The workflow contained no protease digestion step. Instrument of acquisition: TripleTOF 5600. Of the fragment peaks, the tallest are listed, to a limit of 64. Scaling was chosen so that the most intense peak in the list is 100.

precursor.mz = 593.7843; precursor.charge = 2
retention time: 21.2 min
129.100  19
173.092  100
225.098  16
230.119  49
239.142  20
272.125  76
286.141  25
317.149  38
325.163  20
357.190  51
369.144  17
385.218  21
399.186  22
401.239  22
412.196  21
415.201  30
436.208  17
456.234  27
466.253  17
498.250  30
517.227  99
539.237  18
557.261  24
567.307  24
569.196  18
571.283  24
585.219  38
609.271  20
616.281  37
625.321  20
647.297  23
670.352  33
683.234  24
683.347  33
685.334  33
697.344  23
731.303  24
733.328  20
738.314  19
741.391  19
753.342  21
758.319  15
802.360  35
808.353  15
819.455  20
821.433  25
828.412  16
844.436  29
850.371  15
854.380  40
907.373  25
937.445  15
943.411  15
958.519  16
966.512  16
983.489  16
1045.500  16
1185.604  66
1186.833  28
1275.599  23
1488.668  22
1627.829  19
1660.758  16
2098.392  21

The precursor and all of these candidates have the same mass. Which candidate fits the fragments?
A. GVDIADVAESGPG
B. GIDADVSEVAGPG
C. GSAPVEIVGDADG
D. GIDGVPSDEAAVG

Candidate A. How many b and y ions match? 13 for A, 6 for B, 0 for C and 2 for D.

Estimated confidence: very high, 99%
Labelled peaks:
- 173.092: y2
- 230.119: y3
- 317.149: y4
- 517.227: y6
- 616.281: y7
- 731.303: y8
- 802.360: y9
- 272.125: b3
- 385.218: b4
- 456.234: b5
- 571.283: b6
- 670.352: b7
- 741.391: b8
- 129.100: a2
- 286.141: ADV internal